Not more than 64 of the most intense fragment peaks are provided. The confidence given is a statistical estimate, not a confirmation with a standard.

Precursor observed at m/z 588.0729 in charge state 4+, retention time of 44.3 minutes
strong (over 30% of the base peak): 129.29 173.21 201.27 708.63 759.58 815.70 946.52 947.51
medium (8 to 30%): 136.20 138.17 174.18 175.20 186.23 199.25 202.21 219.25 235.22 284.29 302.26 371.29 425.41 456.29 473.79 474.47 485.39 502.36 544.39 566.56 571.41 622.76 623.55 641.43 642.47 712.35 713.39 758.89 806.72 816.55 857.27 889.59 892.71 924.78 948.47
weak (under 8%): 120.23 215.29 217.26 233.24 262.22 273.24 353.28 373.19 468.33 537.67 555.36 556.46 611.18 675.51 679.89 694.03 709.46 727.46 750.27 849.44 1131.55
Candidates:
#1 SLTSLAM(ox)LTGNLGKPHAGVNPVR (confidence 0.99)
Elemental formula: C101H173N31O31S | Precursor mass error: -0.4 ppm | Bonds covered: 15 of 22 | Protein match: Formate dehydrogenase H (fdhF, P07658) | Protein positions: 311-333 | Species: Escherichia coli | Neutral mass: 2348.262 Da | Residues the ladder does not order: S1-L2, S4-L5, A6-M7, N11-L12, G13-K14, G18-V19, P21-V22
Peaks accounted for:
* 173.21 = a2+
* 946.52 = y9+
* 708.63 = y14++
* 947.51 = y9+ isotope
* 815.70 = y16++
* 201.27 = b2+
* 758.89 = y15++
* 473.79 = y9++
* 712.35 = y7+
* 566.56 = y11++
* 641.43 = y6+
* 175.20 = y1+
* 371.29 = y3+
* 425.41 = y8++
* 924.78 = y18++
* 302.26 = b3+
* 622.76 = y12++ or b19+++
* 806.72 = y16-H2O++
* 642.47 = y6+ isotope
* 485.39 = y4+
* 544.39 = b11-H2O++ or y16+++
* 502.36 = b5+
* 713.39 = y7+ isotope
* 849.44 = y8+
* 555.36 = b6-H2O+
* 353.28 = y3-H2O+
* 679.89 = y13++
* 468.33 = y4-NH3+

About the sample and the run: The sample under study is from Escherichia coli. The sample: material: cell pellet; medium: Mueller-Hinton II broth; time: overnight culture. Protease for the digest: trypsin. How were the spectra acquired? On Orbitrap Fusion Lumos, using HCD. Fragment tolerance: 0.5 m/z.